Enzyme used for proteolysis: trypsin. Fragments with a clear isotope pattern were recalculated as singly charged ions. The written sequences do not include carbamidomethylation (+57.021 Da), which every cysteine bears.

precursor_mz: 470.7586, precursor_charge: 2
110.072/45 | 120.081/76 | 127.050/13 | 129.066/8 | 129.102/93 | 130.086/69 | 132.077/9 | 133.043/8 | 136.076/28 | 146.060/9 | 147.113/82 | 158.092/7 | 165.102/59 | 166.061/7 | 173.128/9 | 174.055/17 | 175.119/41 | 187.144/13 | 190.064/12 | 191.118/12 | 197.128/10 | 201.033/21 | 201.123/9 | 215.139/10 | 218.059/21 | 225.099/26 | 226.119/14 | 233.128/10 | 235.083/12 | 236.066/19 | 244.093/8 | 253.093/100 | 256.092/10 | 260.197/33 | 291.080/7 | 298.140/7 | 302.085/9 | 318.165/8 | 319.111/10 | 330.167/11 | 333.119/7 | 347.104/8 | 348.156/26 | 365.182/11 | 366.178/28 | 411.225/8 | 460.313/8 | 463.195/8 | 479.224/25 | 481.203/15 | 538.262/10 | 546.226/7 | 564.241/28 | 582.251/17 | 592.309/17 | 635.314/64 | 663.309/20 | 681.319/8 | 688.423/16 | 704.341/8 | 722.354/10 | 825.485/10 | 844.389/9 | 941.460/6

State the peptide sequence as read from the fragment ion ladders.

Precursor m/z 470.7586 at 2+ works out to 939.503 Da neutral mass.

y ions read from the C-terminal end; the starting point is water plus a proton (19.018):
y1 147.113: +128.095 = K
y2 260.197: +113.084 = L/I
y4 460.313: +200.116 = a gap (could be L/I + S, or T + V, in either order)
y6 688.423: +228.110 = a gap (could be D + L/I, or E + V, or M + P, in either order)
y7 825.485: +137.062 = H
Beyond the last y ion, up to the whole peptide (MH+): 115.02 = D

Start at 1.007 (a proton) and follow the b series from the N-terminus:
b2 253.093: +252.086 = a gap (could be D + H, in either order)
b3 366.178: +113.085 = L/I
b4 481.203: +115.025 = D
b5 582.251: +101.048 = T
b6 681.319: +99.068 = V
Last b ion to MH+ minus water: 241.18 = a gap (could be K + L/I, in either order)

The matched peptide reads DHLDTVLK and has a calculated mass of 939.503 Da. These steps cannot tell L from I.

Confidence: very high, 99%
Peak assignments:
b(2)	253.093
y(1)-H2O	129.102
y(1)	147.113
y(1)-NH3	130.086
imm. H	110.072
y(2)	260.197
b(5)-H2O	564.241
b(3)	366.178
a(2)	225.099
b(6)-H2O	663.309
b(5)	582.251
y(6)	688.423
b(4)	481.203
b(2)-H2O	235.083
internal-LDT	330.167
y(7)	825.485
b(4)-H2O	463.195
y(4)	460.313
b(6)	681.319